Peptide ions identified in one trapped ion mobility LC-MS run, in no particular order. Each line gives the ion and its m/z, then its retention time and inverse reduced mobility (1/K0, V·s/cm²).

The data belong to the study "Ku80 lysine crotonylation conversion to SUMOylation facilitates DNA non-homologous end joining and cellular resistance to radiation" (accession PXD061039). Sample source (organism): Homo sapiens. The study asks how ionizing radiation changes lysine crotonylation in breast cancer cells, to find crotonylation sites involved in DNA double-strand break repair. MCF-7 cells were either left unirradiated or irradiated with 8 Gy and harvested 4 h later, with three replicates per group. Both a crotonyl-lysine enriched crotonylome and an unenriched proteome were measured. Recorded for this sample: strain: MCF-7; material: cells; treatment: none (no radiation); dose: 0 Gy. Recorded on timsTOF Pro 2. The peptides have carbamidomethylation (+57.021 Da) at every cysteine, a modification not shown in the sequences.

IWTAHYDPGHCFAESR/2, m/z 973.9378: 25.1 min, 1/K0 1.179
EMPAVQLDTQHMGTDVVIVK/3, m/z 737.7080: 53.6 min, 1/K0 0.928
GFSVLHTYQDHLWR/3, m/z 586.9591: 39.9 min, 1/K0 0.873
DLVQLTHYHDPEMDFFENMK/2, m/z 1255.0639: 69.7 min, 1/K0 1.320
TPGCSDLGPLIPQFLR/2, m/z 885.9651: 76.3 min, 1/K0 1.118
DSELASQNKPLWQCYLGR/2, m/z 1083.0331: 49.6 min, 1/K0 1.236
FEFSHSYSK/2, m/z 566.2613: 10.8 min, 1/K0 0.904
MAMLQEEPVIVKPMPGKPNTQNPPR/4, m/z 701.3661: 36.4 min, 1/K0 1.001
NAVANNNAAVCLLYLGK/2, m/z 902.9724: 54.0 min, 1/K0 1.125
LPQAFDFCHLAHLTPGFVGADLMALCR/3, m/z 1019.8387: 82.0 min, 1/K0 1.141
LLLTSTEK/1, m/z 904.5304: 14.8 min, 1/K0 1.187
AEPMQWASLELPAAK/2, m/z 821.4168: 60.4 min, 1/K0 1.079
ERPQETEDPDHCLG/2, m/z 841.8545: 8.1 min, 1/K0 1.026
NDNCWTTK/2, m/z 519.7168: 4.8 min, 1/K0 0.847
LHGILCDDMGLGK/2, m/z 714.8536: 35.4 min, 1/K0 1.013
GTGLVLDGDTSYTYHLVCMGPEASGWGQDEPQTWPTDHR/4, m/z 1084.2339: 69.5 min, 1/K0 0.971
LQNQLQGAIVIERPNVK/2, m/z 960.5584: 35.0 min, 1/K0 1.207
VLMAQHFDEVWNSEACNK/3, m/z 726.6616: 43.4 min, 1/K0 0.898
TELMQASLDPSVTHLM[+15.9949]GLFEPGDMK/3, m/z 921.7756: 74.3 min, 1/K0 1.007
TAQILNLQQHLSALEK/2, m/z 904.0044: 47.8 min, 1/K0 1.178
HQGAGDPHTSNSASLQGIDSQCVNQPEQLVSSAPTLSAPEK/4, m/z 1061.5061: 46.3 min, 1/K0 0.982
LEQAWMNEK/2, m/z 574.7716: 18.0 min, 1/K0 0.905
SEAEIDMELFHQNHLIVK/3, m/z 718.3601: 48.9 min, 1/K0 0.951
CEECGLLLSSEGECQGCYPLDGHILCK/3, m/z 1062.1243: 57.0 min, 1/K0 1.052
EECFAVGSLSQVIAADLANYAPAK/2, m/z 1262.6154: 84.1 min, 1/K0 1.319
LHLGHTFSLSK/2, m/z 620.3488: 18.6 min, 1/K0 0.980
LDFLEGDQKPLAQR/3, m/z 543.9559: 34.1 min, 1/K0 0.847
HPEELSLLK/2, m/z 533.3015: 20.0 min, 1/K0 0.892
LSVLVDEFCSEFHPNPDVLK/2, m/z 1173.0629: 70.8 min, 1/K0 1.314
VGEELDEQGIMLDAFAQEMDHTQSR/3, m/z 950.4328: 72.7 min, 1/K0 1.133
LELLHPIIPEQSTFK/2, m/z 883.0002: 55.6 min, 1/K0 1.142
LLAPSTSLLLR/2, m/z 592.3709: 53.4 min, 1/K0 0.944
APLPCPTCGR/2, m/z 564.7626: 12.1 min, 1/K0 0.900
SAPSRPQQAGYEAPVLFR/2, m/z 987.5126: 32.2 min, 1/K0 1.178
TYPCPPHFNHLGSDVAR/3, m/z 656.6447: 24.6 min, 1/K0 0.852
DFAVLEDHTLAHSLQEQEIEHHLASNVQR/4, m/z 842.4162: 50.7 min, 1/K0 1.033
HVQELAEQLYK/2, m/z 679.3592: 22.2 min, 1/K0 0.978
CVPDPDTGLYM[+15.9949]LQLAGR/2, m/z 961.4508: 55.2 min, 1/K0 1.151
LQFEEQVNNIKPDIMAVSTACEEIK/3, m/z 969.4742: 63.4 min, 1/K0 1.048
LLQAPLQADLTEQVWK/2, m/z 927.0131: 66.7 min, 1/K0 1.155
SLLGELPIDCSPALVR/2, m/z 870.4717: 71.7 min, 1/K0 1.083
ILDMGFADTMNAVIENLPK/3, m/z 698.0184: 86.1 min, 1/K0 0.961
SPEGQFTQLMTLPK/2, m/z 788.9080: 57.1 min, 1/K0 1.067
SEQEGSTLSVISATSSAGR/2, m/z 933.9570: 31.1 min, 1/K0 1.108
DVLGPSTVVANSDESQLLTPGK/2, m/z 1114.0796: 57.3 min, 1/K0 1.265
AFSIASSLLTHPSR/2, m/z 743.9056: 41.6 min, 1/K0 1.067
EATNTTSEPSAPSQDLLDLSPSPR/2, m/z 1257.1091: 50.2 min, 1/K0 1.310
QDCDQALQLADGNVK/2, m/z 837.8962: 28.2 min, 1/K0 1.079
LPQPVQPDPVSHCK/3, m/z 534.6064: 15.5 min, 1/K0 0.796
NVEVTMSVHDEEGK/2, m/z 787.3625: 15.0 min, 1/K0 1.069
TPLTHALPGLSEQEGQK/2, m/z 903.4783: 27.8 min, 1/K0 1.139
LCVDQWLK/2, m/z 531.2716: 44.9 min, 1/K0 0.864
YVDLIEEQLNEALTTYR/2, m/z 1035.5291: 79.2 min, 1/K0 1.199
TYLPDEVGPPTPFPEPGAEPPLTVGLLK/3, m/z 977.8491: 81.2 min, 1/K0 1.009
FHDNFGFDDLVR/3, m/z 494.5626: 48.7 min, 1/K0 0.791
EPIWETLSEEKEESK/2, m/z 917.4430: 38.1 min, 1/K0 1.152
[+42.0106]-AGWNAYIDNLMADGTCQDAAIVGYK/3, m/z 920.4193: 86.0 min, 1/K0 1.107
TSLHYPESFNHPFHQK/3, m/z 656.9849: 18.2 min, 1/K0 0.917
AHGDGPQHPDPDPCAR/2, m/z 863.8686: 5.5 min, 1/K0 1.055
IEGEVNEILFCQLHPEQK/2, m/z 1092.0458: 52.3 min, 1/K0 1.276
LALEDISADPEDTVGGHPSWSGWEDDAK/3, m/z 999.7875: 62.5 min, 1/K0 0.969
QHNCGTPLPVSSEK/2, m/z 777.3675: 7.7 min, 1/K0 1.029
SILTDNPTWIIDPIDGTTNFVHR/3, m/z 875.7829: 79.1 min, 1/K0 1.082
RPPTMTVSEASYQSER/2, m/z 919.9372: 13.6 min, 1/K0 1.117
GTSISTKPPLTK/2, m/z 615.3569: 9.6 min, 1/K0 0.972
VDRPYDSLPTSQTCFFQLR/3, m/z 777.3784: 56.2 min, 1/K0 0.917
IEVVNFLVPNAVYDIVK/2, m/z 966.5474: 84.0 min, 1/K0 1.172